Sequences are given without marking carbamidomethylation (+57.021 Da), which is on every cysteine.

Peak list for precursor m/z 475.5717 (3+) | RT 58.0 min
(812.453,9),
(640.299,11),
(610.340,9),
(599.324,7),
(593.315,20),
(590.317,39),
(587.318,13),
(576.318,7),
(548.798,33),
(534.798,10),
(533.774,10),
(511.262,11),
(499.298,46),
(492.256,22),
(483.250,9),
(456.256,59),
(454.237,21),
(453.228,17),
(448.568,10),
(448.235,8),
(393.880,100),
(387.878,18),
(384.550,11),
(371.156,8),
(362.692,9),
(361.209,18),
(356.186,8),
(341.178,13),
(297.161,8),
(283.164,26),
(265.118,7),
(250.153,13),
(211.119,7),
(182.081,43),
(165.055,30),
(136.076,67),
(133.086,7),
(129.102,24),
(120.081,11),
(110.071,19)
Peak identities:
- 182.081: y1 +Y
- 456.256: b4
- 593.315: b5 +H
- 297.161: b5^2+
- 361.209: b6^2+ +K
- 492.256: b8^2+ +FD
- 548.798: b9^2+ +L
- 265.118: y2-64
- 640.299: y5-64
- 211.119: b2-17
- 483.250: b8-18^2+
- 454.237: p-64^3+
- 110.071: imm. H
- 120.081: imm. F
- 136.076: imm. Y
Proposed peptides: {"ARLDHKFDLM[Oxidation]Y": "99%"}
Molecular formula: C64H97N17O18S
Explained intensity: 43%
Order taken from the database: A1-D4, F7-D8

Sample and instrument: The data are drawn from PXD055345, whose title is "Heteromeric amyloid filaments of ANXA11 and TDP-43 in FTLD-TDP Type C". The sample material stems from Homo sapiens. Conditions of this sample: material: prefrontal cortex, sarkosyl-insoluble filament extract; clinical group: FTLD-TDP type C; extract: sarkosyl-insoluble, chymotrypsin digest; fraction: 4. Proteins were cut into peptides with chymotrypsin. Run on Q Exactive Plus, fragmented with HCD.